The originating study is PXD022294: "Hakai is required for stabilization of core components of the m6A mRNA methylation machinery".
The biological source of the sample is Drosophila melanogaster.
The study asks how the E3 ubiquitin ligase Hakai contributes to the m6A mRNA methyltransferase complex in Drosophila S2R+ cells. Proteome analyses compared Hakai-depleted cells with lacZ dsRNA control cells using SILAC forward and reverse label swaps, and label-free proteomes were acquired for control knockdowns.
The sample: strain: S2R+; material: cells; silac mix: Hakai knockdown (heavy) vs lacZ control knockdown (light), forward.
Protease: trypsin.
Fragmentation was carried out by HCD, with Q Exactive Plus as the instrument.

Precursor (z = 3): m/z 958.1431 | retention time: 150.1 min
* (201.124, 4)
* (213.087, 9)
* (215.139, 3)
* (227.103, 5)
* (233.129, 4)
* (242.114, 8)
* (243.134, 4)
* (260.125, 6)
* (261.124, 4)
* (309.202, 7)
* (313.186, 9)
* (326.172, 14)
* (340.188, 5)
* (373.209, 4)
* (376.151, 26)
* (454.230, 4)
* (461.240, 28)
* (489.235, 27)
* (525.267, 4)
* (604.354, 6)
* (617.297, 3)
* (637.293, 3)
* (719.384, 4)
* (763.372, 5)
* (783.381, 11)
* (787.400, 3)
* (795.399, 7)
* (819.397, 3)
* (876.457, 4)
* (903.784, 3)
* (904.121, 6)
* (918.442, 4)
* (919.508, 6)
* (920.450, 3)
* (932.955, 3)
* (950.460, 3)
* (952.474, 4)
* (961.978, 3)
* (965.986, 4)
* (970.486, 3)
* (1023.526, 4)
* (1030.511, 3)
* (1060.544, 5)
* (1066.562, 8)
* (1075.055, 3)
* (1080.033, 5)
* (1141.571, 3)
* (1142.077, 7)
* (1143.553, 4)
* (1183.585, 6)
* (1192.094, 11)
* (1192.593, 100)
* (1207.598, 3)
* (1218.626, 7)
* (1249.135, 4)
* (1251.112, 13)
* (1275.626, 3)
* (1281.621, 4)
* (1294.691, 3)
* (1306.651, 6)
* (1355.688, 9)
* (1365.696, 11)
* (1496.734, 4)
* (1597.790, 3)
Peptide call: YPDIPGAVEYGITSDDLFSLDR[+10.0083]EPGK[+8.0142]
Probability: 99%
Mods: a heavy SILAC label on R22 and a heavy SILAC label on K26; Calculated monoisotopic mass: 2871.3933 Da; Precursor error: +4.9 ppm; Intensity explained: 66%; Backbone bonds with an ion: 15 of 25; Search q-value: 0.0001; Protein's organism: Drosophila melanogaster; Neutral mass: 2871.407 Da; Order not shown by the fragments: P5-A7, Y10-I12, S14-D15, D16-L17, S19-L20, R22-E23, P24-K26
Assignments:
- y3 +PGK[+8.0142], 309.202
- y5 +R[+10.0083]E, 604.354
- y6 +D, 719.384
- y8 +SL, 919.508
- y9 +F, 1066.562
- y11 +DL, 1294.691
- y13 +SD, 1496.734
- y14 +T, 1597.790
- y17 2+ +YGI, 965.986
- y18 2+ +E, 1030.511
- y19 2+ +V, 1080.033
- y22 2+ +PGA, 1192.593
- y23 2+ +I, 1249.135
- y24 2+ +D, 1306.651
- y25 3+ +P, 903.784
- b2 +YP, 261.124
- b3 +D, 376.151
- b4 +I, 489.235
- b12, 1275.626
- y9-NH3 2+, 525.267
- y22-H2O 2+, 1183.585
- b8-H2O, 795.399
- a2, 233.129
- a4, 461.240
- p-NH3 3+, 952.474
- SL internal, 201.124
- PD internal, 213.087
- IT internal, 215.139
- EP internal, 227.103
- PDI internal, 326.172
- PGAVE internal, 454.230
- PGAVEY internal, 617.297
- y25 3+ iso1, 904.121